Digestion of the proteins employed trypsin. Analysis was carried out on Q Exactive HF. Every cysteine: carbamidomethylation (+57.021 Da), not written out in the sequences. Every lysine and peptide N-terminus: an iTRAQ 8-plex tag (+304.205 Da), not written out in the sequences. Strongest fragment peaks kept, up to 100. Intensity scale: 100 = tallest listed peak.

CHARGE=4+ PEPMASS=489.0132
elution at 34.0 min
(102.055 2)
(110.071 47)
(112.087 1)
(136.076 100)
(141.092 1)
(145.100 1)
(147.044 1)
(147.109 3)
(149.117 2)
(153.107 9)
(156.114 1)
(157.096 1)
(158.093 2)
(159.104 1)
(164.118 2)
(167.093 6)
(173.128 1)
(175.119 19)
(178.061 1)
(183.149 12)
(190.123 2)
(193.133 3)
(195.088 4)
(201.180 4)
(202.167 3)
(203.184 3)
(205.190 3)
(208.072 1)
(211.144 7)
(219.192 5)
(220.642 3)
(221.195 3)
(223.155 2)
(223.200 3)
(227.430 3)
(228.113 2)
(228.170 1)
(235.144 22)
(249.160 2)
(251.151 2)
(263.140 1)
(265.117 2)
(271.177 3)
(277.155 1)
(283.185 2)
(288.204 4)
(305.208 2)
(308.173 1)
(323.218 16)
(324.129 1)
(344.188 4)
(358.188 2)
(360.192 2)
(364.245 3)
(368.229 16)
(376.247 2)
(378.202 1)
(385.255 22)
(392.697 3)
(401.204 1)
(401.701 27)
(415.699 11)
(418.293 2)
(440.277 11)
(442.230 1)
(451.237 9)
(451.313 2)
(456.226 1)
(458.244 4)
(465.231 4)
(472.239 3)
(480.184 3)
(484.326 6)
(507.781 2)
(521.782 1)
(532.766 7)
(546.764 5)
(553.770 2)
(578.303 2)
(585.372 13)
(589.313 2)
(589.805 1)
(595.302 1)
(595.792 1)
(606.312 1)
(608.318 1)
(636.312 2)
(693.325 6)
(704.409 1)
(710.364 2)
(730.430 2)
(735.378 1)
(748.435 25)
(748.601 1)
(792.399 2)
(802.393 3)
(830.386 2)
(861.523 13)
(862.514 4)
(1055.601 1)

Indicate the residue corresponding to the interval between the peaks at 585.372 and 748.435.
Gap: 163.063 | Match: tyrosine (Y) | Residue mass: 163.063

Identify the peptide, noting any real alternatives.
YVDSEGHLYTVPIR [secure]

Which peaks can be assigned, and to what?
y1 at 175.12; y2 at 288.20; y3 at 385.26; y3(2+) at 193.13; y4 at 484.33; y5 at 585.37; y6 at 748.44; y7 at 861.52; y9 at 1055.60; b7(2+) at 546.76; y1-NH3 at 158.09; y2-NH3 at 271.18; y3-NH3 at 368.23; y6-H2O at 730.43; a1 at 440.28; internal GH-CO at 167.09; internal PI-CO at 183.15; internal GH at 195.09; internal PI at 211.14; internal HL-CO at 223.16; internal LY-CO at 249.16; internal HL at 251.15; internal YT at 265.12; internal LY at 277.16; internal GHL at 308.17; internal EGH at 324.13; internal LYT-H2O at 360.19; internal LYT at 378.20; Imm-E at 102.06; Imm-H at 110.07; Imm-R-NH3 at 112.09; Imm-Y at 136.08

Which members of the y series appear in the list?
y1, y2, y3, y4, y5, y6, y7 and y9.